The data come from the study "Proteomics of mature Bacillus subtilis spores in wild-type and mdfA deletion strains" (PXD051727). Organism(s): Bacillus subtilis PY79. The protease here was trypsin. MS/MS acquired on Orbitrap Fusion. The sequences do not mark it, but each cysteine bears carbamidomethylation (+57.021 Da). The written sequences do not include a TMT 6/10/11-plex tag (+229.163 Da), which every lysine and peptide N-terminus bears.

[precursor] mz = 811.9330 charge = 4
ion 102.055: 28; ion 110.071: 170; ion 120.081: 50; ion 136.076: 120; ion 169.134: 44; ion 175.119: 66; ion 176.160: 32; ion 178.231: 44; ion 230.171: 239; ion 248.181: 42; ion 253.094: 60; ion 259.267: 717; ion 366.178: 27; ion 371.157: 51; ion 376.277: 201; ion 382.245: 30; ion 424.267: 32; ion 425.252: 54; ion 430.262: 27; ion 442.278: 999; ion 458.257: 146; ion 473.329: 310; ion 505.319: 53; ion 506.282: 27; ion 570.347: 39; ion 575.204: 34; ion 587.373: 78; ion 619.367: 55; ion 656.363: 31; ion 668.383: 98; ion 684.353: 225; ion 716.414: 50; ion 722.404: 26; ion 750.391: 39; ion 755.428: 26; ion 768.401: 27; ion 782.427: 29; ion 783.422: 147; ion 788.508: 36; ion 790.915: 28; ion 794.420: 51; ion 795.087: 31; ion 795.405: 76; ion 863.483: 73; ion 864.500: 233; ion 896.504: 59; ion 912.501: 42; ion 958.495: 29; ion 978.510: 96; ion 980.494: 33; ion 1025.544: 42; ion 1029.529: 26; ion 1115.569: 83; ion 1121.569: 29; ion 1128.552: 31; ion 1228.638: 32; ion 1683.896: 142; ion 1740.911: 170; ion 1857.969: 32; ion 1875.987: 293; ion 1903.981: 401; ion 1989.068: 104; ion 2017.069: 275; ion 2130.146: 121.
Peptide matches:
1. GGNPEVIEEGKN(deam)GYIIHDFENPK: fairly high
Precursor error: +0.3 ppm | Share of listed intensity explained: 54% | Protein match: Spore coat protein SA (cotSA, P46915) | Residues: 307-329
Explained peaks: 1903.981 b14, 473.329 y2, 1875.987 a14, 2017.069 b15, 230.171 whole tag, 684.353 b5, 376.277 y1, 110.071 H immonium, 1740.911 b13, 783.422 b6, 458.257 b3, 1683.896 b12, 2130.146 b16, 136.076 Y immonium, 1989.068 a15, 978.510 y6, 1115.569 y7, 587.373 y3, 863.483 y5, 253.094 internal HD, 896.504 b7, 716.414 y4, 120.081 F immonium, 1025.544 b8, 570.347 y3-17, 102.055 E immonium, 430.262 a3, 366.178 internal IHD, 755.428 a6